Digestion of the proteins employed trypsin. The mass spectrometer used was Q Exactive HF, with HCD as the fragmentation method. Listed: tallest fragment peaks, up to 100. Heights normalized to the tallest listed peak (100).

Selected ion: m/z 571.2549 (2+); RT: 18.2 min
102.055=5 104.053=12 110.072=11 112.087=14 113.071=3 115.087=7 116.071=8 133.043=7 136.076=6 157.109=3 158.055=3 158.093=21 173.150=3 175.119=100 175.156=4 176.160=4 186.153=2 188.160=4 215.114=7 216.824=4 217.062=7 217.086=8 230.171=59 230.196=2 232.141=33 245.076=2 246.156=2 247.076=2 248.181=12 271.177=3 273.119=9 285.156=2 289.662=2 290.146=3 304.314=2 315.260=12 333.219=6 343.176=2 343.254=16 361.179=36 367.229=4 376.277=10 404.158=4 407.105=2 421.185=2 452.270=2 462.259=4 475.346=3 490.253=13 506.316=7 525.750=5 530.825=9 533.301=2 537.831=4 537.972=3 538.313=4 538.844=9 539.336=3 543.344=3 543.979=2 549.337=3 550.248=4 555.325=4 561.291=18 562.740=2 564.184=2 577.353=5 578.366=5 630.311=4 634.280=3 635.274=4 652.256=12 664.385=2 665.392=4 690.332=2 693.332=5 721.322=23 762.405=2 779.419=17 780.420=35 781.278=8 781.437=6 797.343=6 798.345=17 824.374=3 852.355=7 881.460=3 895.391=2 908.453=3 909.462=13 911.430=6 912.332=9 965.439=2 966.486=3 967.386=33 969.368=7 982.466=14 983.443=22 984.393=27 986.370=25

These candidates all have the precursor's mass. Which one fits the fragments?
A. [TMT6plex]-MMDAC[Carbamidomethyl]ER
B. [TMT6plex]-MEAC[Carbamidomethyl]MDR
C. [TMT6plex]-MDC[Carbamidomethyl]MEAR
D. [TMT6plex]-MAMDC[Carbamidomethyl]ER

Answer B: [TMT6plex]-MEAC[Carbamidomethyl]MDR. b and y ion matches: 2 for A, 9 for B, 3 for C and 2 for D.

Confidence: 95%
Annotation: 102.055: imm E, 104.053: imm M, 112.087: imm R-NH3, 133.043: imm C(cam), 157.109: y1-H2O, 158.093: y1-NH3, 175.119: y1, 230.171: cleaved tag, 273.119: y2-NH3, 290.146: y2, 333.219: a1, 404.158: y3-NH3, 407.105: C[Carbamidomethyl]MD internal, 421.185: y3, 462.259: a2, 490.253: b2, 533.301: a3, 561.291: b3, 562.740: parent-NH3(2+), 652.256: y5, 693.332: a4, 721.322: b4, 852.355: b5, 967.386: b6